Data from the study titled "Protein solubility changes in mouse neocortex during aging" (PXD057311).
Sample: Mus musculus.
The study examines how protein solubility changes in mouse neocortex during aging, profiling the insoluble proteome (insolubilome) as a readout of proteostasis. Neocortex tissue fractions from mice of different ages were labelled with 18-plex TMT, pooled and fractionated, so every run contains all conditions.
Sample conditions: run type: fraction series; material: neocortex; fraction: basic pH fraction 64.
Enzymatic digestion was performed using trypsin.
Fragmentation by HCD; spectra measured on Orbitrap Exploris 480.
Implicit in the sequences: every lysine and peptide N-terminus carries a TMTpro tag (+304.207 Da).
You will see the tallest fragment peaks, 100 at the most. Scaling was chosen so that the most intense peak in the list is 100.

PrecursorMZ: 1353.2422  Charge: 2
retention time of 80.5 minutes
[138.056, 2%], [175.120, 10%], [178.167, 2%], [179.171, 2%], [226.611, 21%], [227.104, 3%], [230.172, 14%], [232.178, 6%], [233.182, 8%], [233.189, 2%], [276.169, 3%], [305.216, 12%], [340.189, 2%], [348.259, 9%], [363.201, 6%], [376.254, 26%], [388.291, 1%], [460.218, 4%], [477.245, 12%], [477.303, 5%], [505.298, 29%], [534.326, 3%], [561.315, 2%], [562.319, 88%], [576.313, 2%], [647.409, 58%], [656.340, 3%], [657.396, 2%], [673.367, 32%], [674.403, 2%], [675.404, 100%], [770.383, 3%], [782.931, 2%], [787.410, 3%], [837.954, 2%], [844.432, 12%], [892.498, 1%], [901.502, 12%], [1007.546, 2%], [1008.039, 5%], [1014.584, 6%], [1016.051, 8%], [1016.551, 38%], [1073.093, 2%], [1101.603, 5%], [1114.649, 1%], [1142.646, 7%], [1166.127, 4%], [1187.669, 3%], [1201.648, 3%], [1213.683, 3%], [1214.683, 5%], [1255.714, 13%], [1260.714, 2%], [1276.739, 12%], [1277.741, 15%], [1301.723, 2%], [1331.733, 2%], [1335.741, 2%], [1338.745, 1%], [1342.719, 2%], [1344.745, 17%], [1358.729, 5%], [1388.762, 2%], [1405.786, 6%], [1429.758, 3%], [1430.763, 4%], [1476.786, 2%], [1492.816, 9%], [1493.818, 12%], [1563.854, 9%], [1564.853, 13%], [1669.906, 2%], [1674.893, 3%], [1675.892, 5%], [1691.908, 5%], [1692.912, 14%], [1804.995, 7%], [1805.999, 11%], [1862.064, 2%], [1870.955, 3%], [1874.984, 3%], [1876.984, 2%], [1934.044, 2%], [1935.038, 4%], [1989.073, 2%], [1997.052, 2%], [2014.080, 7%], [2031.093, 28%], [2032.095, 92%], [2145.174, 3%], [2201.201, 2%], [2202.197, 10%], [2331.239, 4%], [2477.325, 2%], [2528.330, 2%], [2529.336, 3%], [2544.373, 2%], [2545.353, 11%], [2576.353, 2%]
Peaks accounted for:
m/z 175.120: y1 +R
m/z 276.169: y2 +T
m/z 363.201: y3 +S
m/z 477.245: y4 +N
m/z 576.313: y5 +V
m/z 673.367: y6 +P
m/z 787.410: y7 +N
m/z 844.432: y8 +G
m/z 1276.739: y9 +K
m/z 1405.786: y10 +E
m/z 1492.816: y11 +S
m/z 1563.854: y12 +A
m/z 1691.908: y13 +Q
m/z 1804.995: y14 +L
m/z 1934.044: y15 +E
m/z 2031.093: y16 +P
m/z 1016.051: y16^2+
m/z 2201.201: y18 +GI
m/z 376.254: b1 +A
m/z 505.298: b2 +E
m/z 562.319: b3 +G
m/z 675.404: b4 +I
m/z 901.502: b6 +PE
m/z 1014.584: b7 +L
m/z 1142.646: b8 +Q
m/z 1213.683: b9 +A
m/z 1429.758: b11 +SE
m/z 1862.064: b12 +K
m/z 460.218: y4-17
m/z 656.340: y6-17
m/z 770.383: y7-17
m/z 1388.762: y10-17
m/z 1674.893: y13-17
m/z 837.954: y13-17^2+
m/z 2014.080: y16-17
m/z 1007.546: y16-17^2+
m/z 657.396: b4-18
m/z 348.259: a1
m/z 477.303: a2
m/z 534.326: a3
m/z 647.409: a4
m/z 1114.649: a8
m/z 1344.745: precursor-17^2+
m/z 227.104: PE internal
m/z 340.189: IPE internal
m/z 305.216: intact tag
m/z 1277.741: y9 isotope
m/z 1430.763: b11 isotope
m/z 1493.818: y11 isotope
m/z 1564.853: y12 isotope
m/z 1675.892: y13-17 isotope
m/z 1805.999: y14 isotope
m/z 1935.038: y15 isotope
ID: AEGIPELQASEKGNPVNSTR [highly likely, 90%]
PTMs: only the fixed ones; Mass error: +2.1 ppm; Share of listed intensity explained: 67%; Backbone bonds with an ion: 19 of 19; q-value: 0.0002; Observed mass: 2704.470 Da; Order not fixed by the main ion series: none